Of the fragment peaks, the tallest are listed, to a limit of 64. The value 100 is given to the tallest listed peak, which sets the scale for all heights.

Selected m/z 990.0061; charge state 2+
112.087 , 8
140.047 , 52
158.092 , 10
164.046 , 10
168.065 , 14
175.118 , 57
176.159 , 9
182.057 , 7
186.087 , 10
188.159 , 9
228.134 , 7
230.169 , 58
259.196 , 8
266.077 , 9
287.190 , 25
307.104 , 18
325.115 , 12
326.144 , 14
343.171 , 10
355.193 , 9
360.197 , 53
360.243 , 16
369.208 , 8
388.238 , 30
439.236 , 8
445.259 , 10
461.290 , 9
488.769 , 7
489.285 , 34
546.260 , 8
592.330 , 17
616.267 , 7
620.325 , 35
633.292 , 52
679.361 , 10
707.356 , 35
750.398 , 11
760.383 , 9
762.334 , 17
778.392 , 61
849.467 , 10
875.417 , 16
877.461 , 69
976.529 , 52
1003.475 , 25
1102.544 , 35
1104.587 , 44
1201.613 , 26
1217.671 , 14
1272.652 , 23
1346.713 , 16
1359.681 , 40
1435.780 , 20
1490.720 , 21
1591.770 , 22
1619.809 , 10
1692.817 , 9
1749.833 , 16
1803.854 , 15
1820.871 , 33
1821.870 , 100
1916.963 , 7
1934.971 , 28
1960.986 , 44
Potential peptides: {"[+229.1629]-GTTMSAVVQIESGEGQR": 0.99}
Precursor error: -0.8 ppm | Explained intensity: 69% | Precursor neutral mass: 1977.998 Da | Order taken from the database: G13-E14, G15-Q16
Assignments: 877.461 = b(7); 778.392 = b(6); 230.169 = tag ion; 175.118 = y(1); 360.197 = y(3); 633.292 = y(6); 976.529 = b(8); 1104.587 = b(9); 1359.681 = y(13); 620.325 = b(4); 707.356 = b(5); 1102.544 = y(10); 489.285 = b(3); 388.238 = b(2); 1201.613 = y(11); 1003.475 = y(9); 287.190 = b(1); 1272.652 = y(12); 1591.770 = y(15); 1490.720 = y(14); 592.330 = a(4); 762.334 = y(7); 875.417 = y(8); 360.243 = a(2); 1346.713 = b(11); 1217.671 = b(10); 750.398 = a(6); 186.087 = int GQ; 158.092 = y(1)-17; 343.171 = y(3)-17; 1619.809 = b(14); 849.467 = a(7); 679.361 = a(5); 461.290 = a(3); 760.383 = b(6)-18; 1692.817 = y(16); 112.087 = immonium R-17; 259.196 = a(1); 546.260 = y(5); 228.134 = int VQ; 616.267 = y(6)-17

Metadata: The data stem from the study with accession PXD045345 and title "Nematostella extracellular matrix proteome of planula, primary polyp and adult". Organism(s): Nematostella vectensis. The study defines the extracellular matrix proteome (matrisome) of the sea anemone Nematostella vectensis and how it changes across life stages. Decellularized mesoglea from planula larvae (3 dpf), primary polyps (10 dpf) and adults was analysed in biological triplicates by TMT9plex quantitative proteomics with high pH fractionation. Proteins were proteolysed with trypsin. The mass spectrometer was Q Exactive.